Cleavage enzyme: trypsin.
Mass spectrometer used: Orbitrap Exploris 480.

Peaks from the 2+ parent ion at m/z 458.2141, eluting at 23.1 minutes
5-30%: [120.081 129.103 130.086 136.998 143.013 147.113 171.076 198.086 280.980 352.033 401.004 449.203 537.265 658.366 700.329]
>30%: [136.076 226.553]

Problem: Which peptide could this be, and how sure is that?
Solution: {"QSYENFK": "95%"}

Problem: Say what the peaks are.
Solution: 120.08 is immonium F | 129.10 is y(1)-H2O | 130.09 is y(1)-NH3 | 136.08 is immonium Y | 147.11 is y(1) | 198.09 is b(2)-H2O | 449.20 is prec-H2O++ | 537.27 is y(4) | 700.33 is y(5)